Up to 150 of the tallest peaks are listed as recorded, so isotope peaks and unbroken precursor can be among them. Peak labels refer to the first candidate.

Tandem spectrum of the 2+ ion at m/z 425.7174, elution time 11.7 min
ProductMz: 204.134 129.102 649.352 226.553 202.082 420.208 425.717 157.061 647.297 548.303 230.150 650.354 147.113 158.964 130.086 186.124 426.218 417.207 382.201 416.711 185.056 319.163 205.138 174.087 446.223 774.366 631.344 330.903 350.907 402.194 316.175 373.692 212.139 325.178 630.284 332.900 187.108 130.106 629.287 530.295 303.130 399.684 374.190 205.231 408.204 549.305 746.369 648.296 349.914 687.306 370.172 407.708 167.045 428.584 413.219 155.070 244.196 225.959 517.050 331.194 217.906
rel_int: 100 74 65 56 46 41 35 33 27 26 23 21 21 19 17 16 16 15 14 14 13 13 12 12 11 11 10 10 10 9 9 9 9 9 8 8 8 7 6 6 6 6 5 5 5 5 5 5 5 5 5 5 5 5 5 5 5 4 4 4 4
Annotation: 147.113 y(1) +K, 204.134 y(2) +G, 319.163 y(3) +D, 420.208 y(4) +T, 548.303 y(5) +K, 649.352 y(6) +T, 325.178 y(6)^2, 382.201 y(7)^2 +N, 202.082 b(2) +SN, 303.130 b(3) +T, 647.297 b(6) +KTD, 129.102 y(1)-H2O, 130.086 y(1)-NH3, 186.124 y(2)-H2O, 187.108 y(2)-NH3, 402.194 y(4)-H2O, 530.295 y(5)-H2O, 631.344 y(6)-H2O, 316.175 y(6)-H2O^2, 746.369 y(7)-NH3, 185.056 b(2)-NH3, 413.219 b(4)-H2O, 629.287 b(6)-H2O, 174.087 a(2), 416.711 precursor-H2O^2, 417.207 precursor-NH3^2, 425.717 precursor^2, 212.139 internal TK-H2O, 230.150 internal TK, 446.223 internal TKTD, 130.106 y(1)-H2O 13C, 205.138 y(2) 13C, 426.218 precursor^2 13C, 549.305 y(5) 13C, 648.296 b(6) 13C, 650.354 y(6) 13C
ID: SNTKTDGK
Confidence in the match: 0.99
Formula: C33H59N11O15; Calculated monoisotopic mass: 849.4192 Da; Mass error: +1.2 ppm; Intensity explained: 75%; Bond coverage: 7 of 7; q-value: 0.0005; Taxon: Fervidobacterium gondwanense

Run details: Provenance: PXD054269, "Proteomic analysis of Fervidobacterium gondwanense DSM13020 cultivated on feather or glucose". Sample source (organism): Fervidobacterium gondwanense DSM 13020. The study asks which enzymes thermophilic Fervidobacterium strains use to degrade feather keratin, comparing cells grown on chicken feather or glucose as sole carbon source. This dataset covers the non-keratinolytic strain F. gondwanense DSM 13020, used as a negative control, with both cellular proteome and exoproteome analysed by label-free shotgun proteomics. Sample conditions: strain: DSM 13020; genome: CP126501. Digested with trypsin. Spectra were acquired on Orbitrap Exploris 480.